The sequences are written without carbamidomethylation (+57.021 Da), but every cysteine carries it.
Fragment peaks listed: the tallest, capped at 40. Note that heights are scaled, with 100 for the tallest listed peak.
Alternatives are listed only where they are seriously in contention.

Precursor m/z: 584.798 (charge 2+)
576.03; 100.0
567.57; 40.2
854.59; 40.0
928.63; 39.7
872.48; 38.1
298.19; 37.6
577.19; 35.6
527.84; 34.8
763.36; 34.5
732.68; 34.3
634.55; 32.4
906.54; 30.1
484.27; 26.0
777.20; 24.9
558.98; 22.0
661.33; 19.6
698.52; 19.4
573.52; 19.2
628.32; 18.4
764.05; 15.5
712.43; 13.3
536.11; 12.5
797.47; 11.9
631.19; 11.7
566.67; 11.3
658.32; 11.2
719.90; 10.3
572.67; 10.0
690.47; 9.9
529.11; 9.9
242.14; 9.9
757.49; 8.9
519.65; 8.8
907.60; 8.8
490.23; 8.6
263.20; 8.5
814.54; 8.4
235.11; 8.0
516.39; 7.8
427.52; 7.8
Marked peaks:
490.23	y4
577.19	y5
690.47	y6
777.20	y7
906.54	y8
263.20	b2
661.33	b6-18
235.11	a2
576.03	prec-18^2
907.60	y8 M+1
Ranking:
1. YVESLSAYAR(+10) (confidence 99%)
Mods: a heavy SILAC label on R10
Molecular formula: C46[13C]6H79N9[15N]4O17
Calculated mass: 1167.5800 Da
Backbone bonds with an ion: 5 of 9
Observed mass: 1167.581 Da
Residues whose order the peaks leave open: Y1-V2, A7-R10

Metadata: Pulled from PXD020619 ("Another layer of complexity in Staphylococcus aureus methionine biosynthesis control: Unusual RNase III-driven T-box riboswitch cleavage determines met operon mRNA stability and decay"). Biological source: Staphylococcus aureus subsp. aureus str. Newman. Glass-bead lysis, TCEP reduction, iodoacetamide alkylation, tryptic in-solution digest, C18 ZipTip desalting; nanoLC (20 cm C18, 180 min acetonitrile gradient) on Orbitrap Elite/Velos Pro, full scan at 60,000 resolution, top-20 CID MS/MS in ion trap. Digestion was done with trypsin. The fragmentation method was CID. Fragment masses are of low resolution, good to about 0.5 m/z.